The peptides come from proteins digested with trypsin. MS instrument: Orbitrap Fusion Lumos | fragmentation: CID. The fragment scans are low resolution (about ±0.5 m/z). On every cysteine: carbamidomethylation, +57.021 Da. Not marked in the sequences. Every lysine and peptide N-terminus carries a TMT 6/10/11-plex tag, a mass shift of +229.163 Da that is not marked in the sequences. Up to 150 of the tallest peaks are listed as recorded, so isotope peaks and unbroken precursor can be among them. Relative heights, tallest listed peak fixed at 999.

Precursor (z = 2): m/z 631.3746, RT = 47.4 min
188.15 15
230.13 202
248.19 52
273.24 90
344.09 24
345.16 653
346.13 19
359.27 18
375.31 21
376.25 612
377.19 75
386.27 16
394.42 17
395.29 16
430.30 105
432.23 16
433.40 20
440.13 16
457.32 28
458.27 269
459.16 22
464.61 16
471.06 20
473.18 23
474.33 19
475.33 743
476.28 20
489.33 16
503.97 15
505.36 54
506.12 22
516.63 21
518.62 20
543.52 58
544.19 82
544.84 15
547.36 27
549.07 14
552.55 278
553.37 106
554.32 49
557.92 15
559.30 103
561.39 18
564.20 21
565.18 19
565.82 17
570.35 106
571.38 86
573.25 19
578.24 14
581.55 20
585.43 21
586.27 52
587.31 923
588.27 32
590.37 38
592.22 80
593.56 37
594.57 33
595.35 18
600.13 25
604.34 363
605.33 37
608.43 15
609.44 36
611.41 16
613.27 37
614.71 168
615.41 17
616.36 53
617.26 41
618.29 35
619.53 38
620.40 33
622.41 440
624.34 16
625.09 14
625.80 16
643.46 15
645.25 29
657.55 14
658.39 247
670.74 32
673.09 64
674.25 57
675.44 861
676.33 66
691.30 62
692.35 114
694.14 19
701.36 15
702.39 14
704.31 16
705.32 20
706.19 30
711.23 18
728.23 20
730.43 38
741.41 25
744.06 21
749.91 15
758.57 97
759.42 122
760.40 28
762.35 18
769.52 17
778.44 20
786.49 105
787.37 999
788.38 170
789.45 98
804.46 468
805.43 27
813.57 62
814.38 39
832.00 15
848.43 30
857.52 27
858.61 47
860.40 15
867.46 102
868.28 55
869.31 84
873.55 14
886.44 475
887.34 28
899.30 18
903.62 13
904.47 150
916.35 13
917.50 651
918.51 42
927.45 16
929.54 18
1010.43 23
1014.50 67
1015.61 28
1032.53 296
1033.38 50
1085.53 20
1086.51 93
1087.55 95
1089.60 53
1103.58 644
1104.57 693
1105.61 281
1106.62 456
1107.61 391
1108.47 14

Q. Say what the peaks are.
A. 345.16 [b1], 376.25 [y1], 377.19 [y1 M+1], 430.30 [a2], 457.32 [y2-H2O], 458.27 [b2], 459.16 [b2 M+1], 475.33 [y2], 476.28 [y2 M+1], 559.30 [a3], 587.31 [b3], 588.27 [b3 M+1], 604.34 [y3], 605.33 [y3 M+1], 622.41 [precursor-H2O++], 658.39 [b4 or y4-NH3], 675.44 [y4], 676.33 [y4 M+1], 759.42 [a5], 786.49 [y5-H2O], 787.37 [b5], 788.38 [b5 M+1], 804.46 [y5], 805.43 [y5 M+1], 886.44 [b6], 887.34 [b6 M+1], 917.50 [y6], 918.51 [y6 M+1]

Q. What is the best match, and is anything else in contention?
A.
  DLEAEVK [confident]

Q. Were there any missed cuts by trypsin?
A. Missed sites: 0.

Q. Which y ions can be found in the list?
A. y1, y2, y3, y4, y5 and y6.

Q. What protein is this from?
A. R3H domain-containing protein 1 (R3HDM1, Q15032), residues 18 to 24.

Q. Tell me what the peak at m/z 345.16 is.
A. The peak at m/z 345.16 comes from b1, that is, the first residue (D), charge 1+.